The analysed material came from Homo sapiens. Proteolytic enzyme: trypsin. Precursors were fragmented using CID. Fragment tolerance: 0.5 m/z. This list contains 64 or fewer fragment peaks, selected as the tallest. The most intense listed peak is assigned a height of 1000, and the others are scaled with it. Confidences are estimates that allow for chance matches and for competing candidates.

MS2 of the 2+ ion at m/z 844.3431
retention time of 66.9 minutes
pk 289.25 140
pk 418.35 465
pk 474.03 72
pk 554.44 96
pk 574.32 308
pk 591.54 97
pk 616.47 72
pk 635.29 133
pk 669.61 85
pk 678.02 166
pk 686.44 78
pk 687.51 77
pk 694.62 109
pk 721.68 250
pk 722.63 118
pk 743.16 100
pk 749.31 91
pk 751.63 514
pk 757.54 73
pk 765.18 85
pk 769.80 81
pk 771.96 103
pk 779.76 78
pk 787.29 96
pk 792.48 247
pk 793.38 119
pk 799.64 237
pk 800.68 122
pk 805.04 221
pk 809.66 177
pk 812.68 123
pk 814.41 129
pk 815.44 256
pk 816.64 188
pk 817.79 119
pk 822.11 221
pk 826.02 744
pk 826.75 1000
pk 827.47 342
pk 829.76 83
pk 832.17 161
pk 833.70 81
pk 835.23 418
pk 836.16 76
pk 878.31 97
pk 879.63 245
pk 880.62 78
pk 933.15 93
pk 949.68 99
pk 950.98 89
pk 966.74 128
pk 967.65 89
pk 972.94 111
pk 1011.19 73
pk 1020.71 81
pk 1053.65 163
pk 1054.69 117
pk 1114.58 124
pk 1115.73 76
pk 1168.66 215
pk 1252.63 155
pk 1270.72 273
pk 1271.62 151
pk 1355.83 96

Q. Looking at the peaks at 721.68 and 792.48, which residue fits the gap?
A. The spacing comes out at 70.80. That corresponds to alanine (A), residue mass 71.04.

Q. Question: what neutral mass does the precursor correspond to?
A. From (m/z − 1.00728) × 2 we get 1686.672 Da.

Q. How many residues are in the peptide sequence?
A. Residue count: 16.

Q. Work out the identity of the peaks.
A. y2 (289.25), y3 (418.35), y5 (574.32), b6 (635.29), y13^2 (678.02), y6 (721.68), y6 iso1 (722.63), y14^2 (751.63), y15^2 (787.29), y7 (792.48), y7 iso1 (793.38), precursor-H2O^2 (835.23), y8 (879.63), y8 iso1 (880.62), y9 (966.74), y10 (1053.65), y10 iso1 (1054.69), b11 (1114.58), b11 iso1 (1115.73), y11 (1168.66), b13-H2O (1252.63), b13 (1270.72), b13 iso1 (1271.62)

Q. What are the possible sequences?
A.
* DAFGEDSSSAM(ox)GVENR [90%]

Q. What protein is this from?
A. Nucleolar protein 58 (NOP58, Q9Y2X3), residues 373 to 388.

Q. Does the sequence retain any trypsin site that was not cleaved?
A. No missed cleavages.

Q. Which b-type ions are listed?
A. b6, b11 and b13.